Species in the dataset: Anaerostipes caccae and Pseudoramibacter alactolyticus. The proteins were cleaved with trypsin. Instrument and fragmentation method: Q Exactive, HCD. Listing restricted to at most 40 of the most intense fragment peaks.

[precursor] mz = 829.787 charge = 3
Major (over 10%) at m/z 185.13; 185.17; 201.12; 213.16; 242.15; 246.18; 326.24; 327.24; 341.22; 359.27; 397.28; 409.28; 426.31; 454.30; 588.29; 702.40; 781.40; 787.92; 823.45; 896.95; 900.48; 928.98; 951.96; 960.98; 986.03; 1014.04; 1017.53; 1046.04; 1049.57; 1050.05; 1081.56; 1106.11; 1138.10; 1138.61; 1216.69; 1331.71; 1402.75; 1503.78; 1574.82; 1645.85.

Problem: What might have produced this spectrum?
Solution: VLLAGIGAM(ox)AATADSAKDIVEDLVK
Chance of being right: 99%
Competing matches: nothing close

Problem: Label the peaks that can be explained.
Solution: 185.13 [LA internal], 185.17 [a2], 213.16 [b2], 242.15 [LAG internal], 246.18 [y2], 326.24 [b3], 359.27 [y3], 397.28 [b4], 426.31 [a5], 454.30 [b5], 702.40 [y6], 787.92 [y15²⁺], 823.45 [y16²⁺], 896.95 [y17²⁺], 928.98 [y19-CH4SO²⁺], 951.96 [y19-H2O²⁺], 960.98 [y19²⁺], 1014.04 [y21-CH4SO²⁺], 1017.53 [y20²⁺], 1046.04 [y21²⁺], 1081.56 [y22²⁺], 1138.10 [y23²⁺], 1138.61 [b13-H2O], 1216.69 [y11], 1331.71 [y12], 1402.75 [y13], 1503.78 [y14], 1574.82 [y15], 1645.85 [y16]